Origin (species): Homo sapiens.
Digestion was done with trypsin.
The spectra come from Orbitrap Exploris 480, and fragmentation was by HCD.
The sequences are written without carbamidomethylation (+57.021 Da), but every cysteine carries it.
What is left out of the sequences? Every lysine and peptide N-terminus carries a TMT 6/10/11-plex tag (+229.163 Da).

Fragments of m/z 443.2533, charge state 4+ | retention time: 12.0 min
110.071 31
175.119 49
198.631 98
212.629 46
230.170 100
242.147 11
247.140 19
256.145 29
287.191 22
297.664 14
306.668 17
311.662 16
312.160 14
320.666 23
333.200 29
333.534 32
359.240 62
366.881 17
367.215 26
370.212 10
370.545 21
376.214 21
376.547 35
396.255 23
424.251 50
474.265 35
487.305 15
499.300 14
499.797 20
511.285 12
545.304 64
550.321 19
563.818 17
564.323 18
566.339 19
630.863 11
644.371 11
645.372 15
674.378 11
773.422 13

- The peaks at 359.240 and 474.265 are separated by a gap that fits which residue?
  Subtraction gives 115.025, which matches the residue mass of aspartate (D) (115.027).

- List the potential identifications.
  GHSEKEVADAIR
Probability correct: 99%
Other contenders: n/a

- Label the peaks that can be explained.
  175.12 [y1], 359.24 [y3], 474.27 [y4], 545.30 [y5], 644.37 [y6], 773.42 [y7], 287.19 [b1], 424.25 [b2], 212.63 [b2++], 511.29 [b3], 256.15 [b3++], 320.67 [b4++], 499.30 [b5++], 333.20 [b5+++], 563.82 [b6++], 376.21 [b6+++], 247.14 [b3-H2O++], 311.66 [b4-H2O++], 396.26 [a2], 487.31 [int EK], 110.07 [imm(H)], 230.17 [tag ion], 333.53 [b5+++ isotope], 564.32 [b6++ isotope]

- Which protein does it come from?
  45 kDa calcium-binding protein (SDF4, Q9BRK5), residues 171 to 182.

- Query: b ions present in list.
  b1, b2, b3, b4, b5 and b6.